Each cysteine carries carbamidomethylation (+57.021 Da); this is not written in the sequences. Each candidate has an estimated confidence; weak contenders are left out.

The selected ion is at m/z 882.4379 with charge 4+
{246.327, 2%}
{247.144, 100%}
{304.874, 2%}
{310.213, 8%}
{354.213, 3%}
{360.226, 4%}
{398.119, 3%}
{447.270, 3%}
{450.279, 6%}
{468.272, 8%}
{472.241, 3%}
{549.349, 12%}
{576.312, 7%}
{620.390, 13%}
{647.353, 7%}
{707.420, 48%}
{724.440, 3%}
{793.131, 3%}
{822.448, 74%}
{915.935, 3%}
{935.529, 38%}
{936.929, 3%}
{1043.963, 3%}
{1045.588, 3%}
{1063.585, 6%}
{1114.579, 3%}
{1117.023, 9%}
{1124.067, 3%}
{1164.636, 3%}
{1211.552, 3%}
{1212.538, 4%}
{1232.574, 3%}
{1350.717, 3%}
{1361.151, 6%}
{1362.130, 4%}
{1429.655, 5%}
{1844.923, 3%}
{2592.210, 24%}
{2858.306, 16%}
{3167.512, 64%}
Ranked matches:
1. VFIPLVHEAVYCMERDNASMTQIDSAVKFR (almost certain)
Modified residues: only the fixed ones | Monoisotopic mass: 3525.7207 Da | Error: +0.5 ppm | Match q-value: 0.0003 | Species: Nitrososphaera viennensis
Identified fragments: b2 = 247.144; y7 = 822.448; y27 = 3167.512; y6 = 707.420; b8 = 935.529; b22 = 2592.210; y24 = 2858.306; y5 = 620.390; y4 = 549.349; internal PLV = 310.213; b8^2+ = 468.272; internal PLVHE = 576.312; internal PLVHEA = 647.353; y9 = 1063.585; y3 = 450.279; y24^2+ = 1429.655; b3 = 360.226; y20^2+ = 1211.552; b15 = 1844.923; b21^2+ = 1232.574; y10 = 1164.636; y9-H2O = 1045.588; internal PLVH = 447.270; y6^2+ = 354.213

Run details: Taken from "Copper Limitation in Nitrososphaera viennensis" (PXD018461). organism=Nitrososphaera viennensis EN76. Sample details: strain: EN76; material: cells; treatment: copper limitation (TETA chelator); time: 13 days; extract: TRIzol protein extract. Proteolysis was carried out with trypsin. Which instrument? Q Exactive Plus. The software merged each recognised isotope cluster into one peak at charge 1.